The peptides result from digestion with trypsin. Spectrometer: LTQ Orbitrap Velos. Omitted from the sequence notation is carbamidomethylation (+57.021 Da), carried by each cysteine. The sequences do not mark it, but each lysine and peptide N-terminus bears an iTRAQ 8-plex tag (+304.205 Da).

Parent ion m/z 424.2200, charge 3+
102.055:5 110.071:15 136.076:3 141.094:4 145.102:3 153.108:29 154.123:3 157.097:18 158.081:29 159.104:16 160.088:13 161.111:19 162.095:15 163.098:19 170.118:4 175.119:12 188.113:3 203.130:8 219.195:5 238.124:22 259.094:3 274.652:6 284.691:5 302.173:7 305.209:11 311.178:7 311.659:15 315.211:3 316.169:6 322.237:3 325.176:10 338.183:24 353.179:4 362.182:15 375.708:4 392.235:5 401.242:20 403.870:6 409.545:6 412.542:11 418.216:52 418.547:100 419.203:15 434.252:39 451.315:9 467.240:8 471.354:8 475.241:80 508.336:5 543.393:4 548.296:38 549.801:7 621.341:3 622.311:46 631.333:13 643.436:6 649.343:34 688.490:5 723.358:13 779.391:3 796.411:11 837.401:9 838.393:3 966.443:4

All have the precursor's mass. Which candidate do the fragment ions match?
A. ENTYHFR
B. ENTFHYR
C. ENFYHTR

B

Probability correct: 0.99
Fragment annotation: [(102.055, "imm. E"), (110.071, "imm. H"), (136.076, "imm. Y"), (175.119, "y1"), (238.124, "y3^2+"), (311.659, "y4^2+"), (338.183, "y2"), (353.179, "y5-H2O^2+"), (362.182, "y5^2+"), (418.216, "p-H2O^3+"), (418.547, "p-NH3^3+"), (419.203, "y6^2+"), (434.252, "b1"), (467.240, "b5^2+"), (475.241, "y3"), (548.296, "b2"), (622.311, "y4"), (631.333, "b3-H2O"), (649.343, "b3"), (723.358, "y5"), (779.391, "b4-NH3"), (796.411, "b4"), (837.401, "y6")]